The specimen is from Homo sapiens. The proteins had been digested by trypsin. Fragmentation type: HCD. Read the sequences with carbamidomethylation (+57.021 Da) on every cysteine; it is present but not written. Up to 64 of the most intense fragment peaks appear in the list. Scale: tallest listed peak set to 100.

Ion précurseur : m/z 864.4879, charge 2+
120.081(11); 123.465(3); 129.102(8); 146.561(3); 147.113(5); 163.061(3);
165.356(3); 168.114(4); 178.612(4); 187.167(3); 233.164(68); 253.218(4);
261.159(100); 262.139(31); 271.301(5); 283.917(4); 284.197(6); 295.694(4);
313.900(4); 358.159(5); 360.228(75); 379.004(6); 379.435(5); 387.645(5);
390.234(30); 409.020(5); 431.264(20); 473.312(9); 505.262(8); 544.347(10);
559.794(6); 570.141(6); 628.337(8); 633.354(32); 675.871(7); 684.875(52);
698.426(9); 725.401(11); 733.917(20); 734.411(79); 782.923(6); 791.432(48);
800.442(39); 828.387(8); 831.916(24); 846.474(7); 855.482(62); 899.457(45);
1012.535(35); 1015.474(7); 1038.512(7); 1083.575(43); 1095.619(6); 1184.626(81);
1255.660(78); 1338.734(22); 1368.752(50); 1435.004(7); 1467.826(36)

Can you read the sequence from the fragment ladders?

The precursor ion (m/z 864.4879, charge 2+) has a neutral mass of 1726.961 Da.

y ladder, read from the C-terminal end, beginning with water plus a proton (19.018):
y1 147.113: +128.095 = K
y2 262.139: +115.026 = D
y3 390.234: +128.095 = K
y4 505.262: +115.028 = D
y5 633.354: +128.092 = K
y7 899.457: +266.103 = a gap, perhaps E + H
y8 1012.535: +113.078 = L/I
y9 1083.575: +71.040 = A
y10 1184.626: +101.051 = T
y11 1255.660: +71.034 = A
y12 1368.752: +113.092 = L/I
y13 1467.826: +99.074 = V
From the final y ion to the whole peptide (MH+): 260.14 = a gap, perhaps F + L/I

b fragments, read from the N-terminus, starting with one proton (1.007):
b2 261.159: +260.152 = a gap, perhaps F + L/I
b3 360.228: +99.069 = V
b4 473.312: +113.084 = L/I
b5 544.347: +71.035 = A
b(n) 1095.619: +551.272 = an unassigned stretch
b(n) 1338.734: +243.115 = a gap, perhaps D + K, or G + W, or R + S
From the last b ion up to MH+ less water: 371.22 = an unassigned stretch

These steps get as far as <260.152>VLATAL<266.103>KDKDK, leaving the gaps open. L = Leu or Ile.

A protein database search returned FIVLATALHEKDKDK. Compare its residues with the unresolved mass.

The gap of 260.152 is FI, calculated 260.152.
The gap of 266.103 is HE, calculated 266.102.
Peptide mass: 1726.962 Da (calculated).

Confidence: confident
Peaks accounted for: 120.081 -> F immonium; 129.102 -> y1-H2O; 147.113 -> y1; 233.164 -> a2; 261.159 -> b2; 262.139 -> y2; 284.197 -> internal-VLA; 360.228 -> b3; 390.234 -> y3; 473.312 -> b4; 505.262 -> y4; 544.347 -> b5; 628.337 -> y11++; 633.354 -> y5; 675.871 -> y12-H2O++; 684.875 -> y12++; 698.426 -> b7-H2O; 725.401 -> b13-NH3++; 733.917 -> b13++; 734.411 -> y13++; 782.923 -> b14-NH3++; 791.432 -> b14++; 855.482 -> prec-H2O++; 899.457 -> y7; 1012.535 -> y8; 1083.575 -> y9; 1095.619 -> b10; 1184.626 -> y10; 1255.660 -> y11; 1338.734 -> b12; 1368.752 -> y12; 1467.826 -> y13